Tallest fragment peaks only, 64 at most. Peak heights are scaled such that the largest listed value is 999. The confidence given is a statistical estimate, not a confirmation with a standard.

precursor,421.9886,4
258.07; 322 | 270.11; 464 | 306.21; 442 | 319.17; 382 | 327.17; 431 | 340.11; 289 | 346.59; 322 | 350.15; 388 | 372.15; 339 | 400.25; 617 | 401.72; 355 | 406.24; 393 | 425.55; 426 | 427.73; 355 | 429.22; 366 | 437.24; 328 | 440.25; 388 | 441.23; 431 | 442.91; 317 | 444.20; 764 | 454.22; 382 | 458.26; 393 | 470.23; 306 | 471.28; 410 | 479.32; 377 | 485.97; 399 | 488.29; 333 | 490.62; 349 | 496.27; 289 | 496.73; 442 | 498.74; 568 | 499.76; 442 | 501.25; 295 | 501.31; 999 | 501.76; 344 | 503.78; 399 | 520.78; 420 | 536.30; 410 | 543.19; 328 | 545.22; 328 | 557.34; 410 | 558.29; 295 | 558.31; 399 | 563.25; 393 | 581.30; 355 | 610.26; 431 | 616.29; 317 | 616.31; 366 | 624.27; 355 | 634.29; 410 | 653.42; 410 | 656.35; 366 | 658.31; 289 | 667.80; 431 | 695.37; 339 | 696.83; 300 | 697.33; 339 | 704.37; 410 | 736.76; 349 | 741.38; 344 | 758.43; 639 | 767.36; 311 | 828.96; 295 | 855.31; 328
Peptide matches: {"TDKLIIENQEKPRT": 0.60}
Interpreted peaks: 327.17 [b3-H2O], 427.73 [y7-H2O^2+], 440.25 [b4-H2O], 441.23 [b4-NH3], 458.26 [b4], 501.25 [y8^2+], 501.31 [y4], 741.38 [y6-NH3]

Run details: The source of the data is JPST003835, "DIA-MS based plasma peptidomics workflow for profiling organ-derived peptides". The biological source of the sample is Mus musculus. Sample details: material: cerebellum; extract: endogenous peptide extract. No protease step here; the peptides were measured undigested. Instrument of acquisition: timsTOF HT.